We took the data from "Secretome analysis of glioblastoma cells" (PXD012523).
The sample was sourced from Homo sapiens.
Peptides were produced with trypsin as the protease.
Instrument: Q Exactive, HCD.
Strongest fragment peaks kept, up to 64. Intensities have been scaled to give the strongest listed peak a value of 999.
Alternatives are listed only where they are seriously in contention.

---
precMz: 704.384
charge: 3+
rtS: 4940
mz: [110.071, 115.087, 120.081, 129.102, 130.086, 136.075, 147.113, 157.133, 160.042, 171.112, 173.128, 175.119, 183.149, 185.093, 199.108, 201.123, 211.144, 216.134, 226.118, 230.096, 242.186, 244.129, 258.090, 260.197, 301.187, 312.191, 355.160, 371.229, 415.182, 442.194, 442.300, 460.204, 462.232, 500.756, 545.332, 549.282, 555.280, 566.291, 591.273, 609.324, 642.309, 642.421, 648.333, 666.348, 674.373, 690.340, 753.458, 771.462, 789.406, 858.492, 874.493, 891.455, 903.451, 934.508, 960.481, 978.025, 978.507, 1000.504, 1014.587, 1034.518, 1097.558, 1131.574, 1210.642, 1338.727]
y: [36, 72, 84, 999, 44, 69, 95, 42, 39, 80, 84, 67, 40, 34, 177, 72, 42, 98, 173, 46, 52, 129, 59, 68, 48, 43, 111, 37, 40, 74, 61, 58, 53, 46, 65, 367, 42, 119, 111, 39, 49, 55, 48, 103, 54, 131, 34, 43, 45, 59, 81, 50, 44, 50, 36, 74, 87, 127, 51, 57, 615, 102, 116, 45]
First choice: [Carbamidomethyl]-VSESLSLKLPPNVVEESAR
Match probability: 85%
Mods: carbamidomethylation on the N-terminus; Elemental formula: C91H155N25O32; Theoretical neutral mass: 2110.1270 Da; Bonds covered: 13 of 18; Observed mass: 2110.130 Da; Residues whose order the peaks leave open: E3-S4, L5-L7, E16-A18
Fragment ions:
129.102	a1
1097.558	y10
549.282	y10²⁺
226.118	b2-H2O
690.340	y6
244.129	b2
1000.504	y9
1210.642	y11
355.160	b3-H2O
591.273	y5
216.134	a2
173.128	int. SL-CO
442.194	b4-H2O
978.025	y18²⁺
201.123	int. SL
175.119	y1
442.300	int. LSLK
460.204	b4
462.232	y4
242.186	int. LK
1014.587	b9
934.508	y17²⁺
642.309	b6-H2O
500.756	y9²⁺
1338.727	y12
789.406	y7
903.451	y8
211.144	int. LP
555.280	b5-H2O
183.149	int. LP-CO